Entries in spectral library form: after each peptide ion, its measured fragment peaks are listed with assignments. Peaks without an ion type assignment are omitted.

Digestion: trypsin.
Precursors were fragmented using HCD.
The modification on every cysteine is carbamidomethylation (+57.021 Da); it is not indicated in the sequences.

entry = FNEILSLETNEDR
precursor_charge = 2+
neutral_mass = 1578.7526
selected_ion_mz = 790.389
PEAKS
173.128 <32> <internal LS-CO>
175.119 <269> <y1>
183.113 <67> <internal LS-H2O>
201.123 <83> <internal LS>
215.139 <55> <internal EI-CO>
243.134 <59> <internal EI>
244.092 <147> <internal NE>
245.093 <83> <b2-NH3>
262.118 <527> <b2>
312.155 <214> <internal SLE-H2O>
330.168 <69> <internal SLE>
357.178 <58> <internal NEI>
374.134 <201> <b3-NH3>
391.161 <698> <b3>
476.250 <54> <a4>
487.223 <60> <b4-NH3>
504.249 <187> <b4>
634.281 <244> <y5>
763.314 <257> <y6>
876.409 <243> <y7>
963.438 <999> <y8>
1059.504 <70> <y9-NH3>
1076.521 <886> <y9>
1189.607 <300> <y10>
1318.648 <147> <y11>
1319.662 <162> <y11 M+1>
Certainty: fairly high

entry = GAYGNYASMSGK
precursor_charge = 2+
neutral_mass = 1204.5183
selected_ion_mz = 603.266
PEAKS
147.112 <164> <y1>
172.070 <68> <internal GN>
186.124 <75> <y2-H2O>
204.134 <142> <y2>
221.091 <95> <internal YG>
291.167 <604> <y3>
335.135 <448> <internal YGN>
422.207 <340> <y4>
446.165 <96> <b5-NH3>
509.239 <999> <y5>
580.279 <946> <y6>
743.339 <562> <y7>
857.382 <353> <y8>
897.367 <129> <b9-H2O>
898.371 <132> <b9-H2O M+1>
914.406 <986> <y9>
1077.455 <164> <y10>
Certainty: high

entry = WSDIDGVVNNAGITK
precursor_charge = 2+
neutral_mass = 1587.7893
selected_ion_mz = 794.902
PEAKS
147.113 <52> <y1>
159.092 <999> <immonium W>
201.123 <139> <internal DI-CO>
229.118 <71> <internal DI>
230.150 <30> <y2-H2O>
246.124 <116> <a2>
248.161 <298> <y2>
256.107 <35> <b2-H2O>
272.125 <52> <internal DGV>
274.118 <230> <b2>
328.161 <34> <internal VNN>
357.152 <69> <internal NNAG>
361.246 <62> <y3>
371.136 <221> <b3-H2O>
389.146 <700> <b3>
418.266 <240> <y4>
431.178 <39> <internal SDID>
489.304 <154> <y5>
603.347 <223> <y6>
617.255 <52> <b5>
700.365 <54> <y7-NH3>
717.388 <540> <y7>
816.458 <834> <y8>
915.532 <134> <y9>
972.548 <723> <y10>
1069.572 <49> <y11-H2O>
1070.560 <72> <y11-NH3>
1087.574 <911> <y11>
1200.651 <207> <y12>
1315.694 <275> <y13>
1402.732 <227> <y14>
Certainty: high

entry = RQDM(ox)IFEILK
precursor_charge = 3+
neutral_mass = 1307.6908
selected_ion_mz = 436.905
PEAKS
147.113 <391> <y1>
199.180 <303> <internal IL-CO>
200.600 <29> <b3 2+>
215.139 <97> <internal EI-CO>
227.175 <81> <internal IL>
233.164 <26> <internal IF-CO>
242.186 <36> <y2-H2O>
243.134 <105> <internal EI>
249.123 <143> <internal FE-CO>
260.197 <341> <y2>
261.159 <23> <internal IF>
265.606 <30> <b4-NH3 2+>
274.119 <90> <b4 2+>
277.118 <445> <internal FE>
372.195 <37> <a3>
373.279 <194> <y3>
390.202 <282> <internal IFE>
400.194 <999> <b3>
415.572 <118> <parent-CH4SO 3+>
483.233 <134> <b4-CH4SO>
484.314 <114> <y4-H2O>
502.324 <217> <y4>
547.229 <759> <b4>
632.322 <144> <a5>
649.391 <440> <y5>
660.313 <198> <b5>
762.477 <36> <y6>
872.430 <144> <b7-CH4SO>
Certainty: high

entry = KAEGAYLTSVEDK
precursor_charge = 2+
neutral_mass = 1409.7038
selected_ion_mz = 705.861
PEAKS
147.112 <499> <y1>
262.139 <858> <y2>
391.183 <290> <y3>
577.281 <330> <y5>
678.341 <338> <y6>
954.469 <470> <y8>
1082.540 <333> <y10>
1282.603 <999> <y12>
Certainty: high